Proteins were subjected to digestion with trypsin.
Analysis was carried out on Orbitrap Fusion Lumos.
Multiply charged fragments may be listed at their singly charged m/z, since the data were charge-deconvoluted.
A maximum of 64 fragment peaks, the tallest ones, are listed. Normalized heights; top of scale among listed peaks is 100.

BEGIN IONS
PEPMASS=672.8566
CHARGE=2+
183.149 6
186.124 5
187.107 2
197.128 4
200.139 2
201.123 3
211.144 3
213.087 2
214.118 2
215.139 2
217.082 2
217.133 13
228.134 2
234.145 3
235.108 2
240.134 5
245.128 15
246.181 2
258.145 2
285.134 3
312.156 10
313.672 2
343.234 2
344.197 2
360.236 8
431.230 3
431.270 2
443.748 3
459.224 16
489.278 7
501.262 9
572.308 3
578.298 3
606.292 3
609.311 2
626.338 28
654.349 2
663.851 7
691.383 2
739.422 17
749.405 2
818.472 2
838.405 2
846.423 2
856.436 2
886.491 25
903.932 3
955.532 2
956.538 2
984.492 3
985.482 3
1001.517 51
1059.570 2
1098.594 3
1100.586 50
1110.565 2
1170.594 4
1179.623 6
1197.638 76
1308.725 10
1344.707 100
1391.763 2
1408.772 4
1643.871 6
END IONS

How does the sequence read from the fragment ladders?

Charge 2+ and m/z 672.8566 put the neutral mass of the precursor at 1343.699 Da.

y series, read from the C-terminus, starting from water plus a proton (19.018):
y(n) 360.236: +341.218 = an open gap
y(n) 489.278: +129.042 = E
y(n) 626.338: +137.060 = H
y(n) 739.422: +113.084 = L/I
y(n) 886.491: +147.069 = F
y(n) 1001.517: +115.026 = D
y(n) 1100.586: +99.069 = V
y(n) 1197.638: +97.052 = P
Final y -> MH+: 147.07 = F

b series read N-terminus first; origin at a proton (1.007):
b2 245.128: +244.121 = a gap that could be F + P, or L/I + M
b3 344.197: +99.069 = V
b4 459.224: +115.027 = D
b5 606.292: +147.068 = F
b7 856.436: +250.144 = a gap that could be H + L/I
b8 985.482: +129.046 = E
b10 1170.594: +185.112 = a gap that could be G + K
What is left from the last b ion to MH+ less water: 156.10 = R

The steps fix FPVDFLHE[gap 185.112]R, where a mass stands for residues that they leave open. L = Leu or Ile.

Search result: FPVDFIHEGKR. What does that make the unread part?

185.112 = GK (calculated 185.116)
Total: 1343.699 Da calculated, 1343.699 Da from the precursor.

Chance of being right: 99%
Annotation:
- 186.124: int. GK
- 197.128: int. PV
- 217.133: a2+
- 245.128: b2+
- 312.156: int. PVD
- 313.672: y5++
- 344.197: b3+
- 360.236: y3+
- 431.230: a4+
- 443.748: y7++
- 459.224: b4+
- 489.278: y4+
- 501.262: y8++
- 572.308: int. PVDFI
- 578.298: a5+
- 606.292: b5+
- 609.311: y5-NH3+
- 626.338: y5+
- 663.851: parent-H2O++
- 739.422: y6+
- 856.436: b7+
- 886.491: y7+
- 984.492: y8-NH3+
- 985.482: b8+
- 1001.517: y8+
- 1100.586: y9+
- 1170.594: b10+
- 1179.623: y10-H2O+
- 1197.638: y10+
- 1344.707: parent+